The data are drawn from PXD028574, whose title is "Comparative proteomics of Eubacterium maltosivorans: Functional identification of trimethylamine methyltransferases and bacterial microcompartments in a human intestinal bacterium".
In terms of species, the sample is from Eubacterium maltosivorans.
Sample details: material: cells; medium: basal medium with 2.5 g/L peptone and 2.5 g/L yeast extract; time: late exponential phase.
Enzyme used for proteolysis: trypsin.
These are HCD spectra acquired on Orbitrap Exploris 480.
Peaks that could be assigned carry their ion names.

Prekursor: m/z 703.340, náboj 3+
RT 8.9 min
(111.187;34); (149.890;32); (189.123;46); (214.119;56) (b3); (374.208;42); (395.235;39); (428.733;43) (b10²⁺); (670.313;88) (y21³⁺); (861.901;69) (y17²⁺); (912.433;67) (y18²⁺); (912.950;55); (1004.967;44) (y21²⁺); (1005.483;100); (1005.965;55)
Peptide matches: {"VGGATGDKGLQAEGM(+15.99)MDKAAGK": "35%", "VGGATGDKGLQAEGMM(+15.99)DKAAGK": "25%"}
The site of the modification is ambiguous.
Neutral mass: 2106.998 Da